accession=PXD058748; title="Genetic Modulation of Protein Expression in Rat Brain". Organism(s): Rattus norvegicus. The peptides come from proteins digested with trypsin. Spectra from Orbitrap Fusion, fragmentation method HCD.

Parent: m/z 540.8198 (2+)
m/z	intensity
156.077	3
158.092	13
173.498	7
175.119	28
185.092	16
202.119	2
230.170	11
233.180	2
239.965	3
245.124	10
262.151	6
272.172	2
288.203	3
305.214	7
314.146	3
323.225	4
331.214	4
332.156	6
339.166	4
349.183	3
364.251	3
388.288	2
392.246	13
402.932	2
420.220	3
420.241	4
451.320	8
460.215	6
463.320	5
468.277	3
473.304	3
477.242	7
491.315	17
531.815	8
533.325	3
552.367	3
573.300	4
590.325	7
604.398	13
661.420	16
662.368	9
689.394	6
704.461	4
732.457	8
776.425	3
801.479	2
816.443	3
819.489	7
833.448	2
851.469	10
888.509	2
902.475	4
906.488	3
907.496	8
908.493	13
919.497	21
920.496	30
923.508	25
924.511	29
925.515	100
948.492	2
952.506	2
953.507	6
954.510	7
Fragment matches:
158.092  y1-NH3+
175.119  y1+
245.124  y2-NH3+
262.151  y2+
305.214  tag ion
332.156  y3-NH3+
349.183  y3+
364.251  a1+
392.246  b1+
460.215  y4-NH3+
463.320  a2+
473.304  b2-H2O+
477.242  y4+
491.315  b2+
531.815  precursor-H2O++
573.300  y5-NH3+
590.325  y5+
604.398  b3+
689.394  y6+
704.461  a4+
732.457  b4+
801.479  b5-H2O+
819.489  b5+
888.509  b6-H2O+
Hits:
  (tmtpro)-SVIQSSR - near certain
Mods: a TMTpro tag on the N-terminus | Precursor error: -0.8 ppm | From protein: Sterile alpha motif domain containing 9 like (Samd9l, A0A8I6AKY8) | Position in protein: 616-622 | Species: Rattus norvegicus | Order taken from the database: none